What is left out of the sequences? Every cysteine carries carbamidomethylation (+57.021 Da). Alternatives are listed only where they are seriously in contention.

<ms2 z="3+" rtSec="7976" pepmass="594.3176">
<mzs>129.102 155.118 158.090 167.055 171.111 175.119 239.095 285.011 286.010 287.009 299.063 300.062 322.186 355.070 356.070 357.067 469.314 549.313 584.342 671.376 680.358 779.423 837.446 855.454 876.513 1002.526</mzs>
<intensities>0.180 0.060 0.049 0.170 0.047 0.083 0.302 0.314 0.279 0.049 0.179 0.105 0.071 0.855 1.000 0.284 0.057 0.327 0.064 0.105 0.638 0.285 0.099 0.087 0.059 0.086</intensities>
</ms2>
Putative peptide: KVAAVDSPSFVMNLFR (almost certain)
Mods: none
Calculated mass: 1779.9342 Da
Precursor error: -1.8 ppm
Share of listed intensity explained: 33%
Backbone bonds with an ion: 9 of 15
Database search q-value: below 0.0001
Organism: Caenorhabditis elegans
Precursor neutral mass: 1779.931 Da
Peak labels:
* 175.119 = y1
* 322.186 = y2
* 549.313 = y4
* 680.358 = y5
* 779.423 = y6
* 469.314 = b5
* 584.342 = b6
* 671.376 = b7
* 855.454 = b9
* 1002.526 = b10
* 158.090 = y1-NH3
* 837.446 = b9-H2O

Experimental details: organism=Caenorhabditis elegans. Sample details: material: whole animals, neuronal proteins labelled by TurboID; genotype: pan-neuronal pkc-1(A160E) gain of function; pan-neuronal TurboID; time: young adult; extract: streptavidin-enriched proteins, total peptides. The proteins underwent trypsin digestion. Spectra were recorded on Q Exactive HF using HCD fragmentation.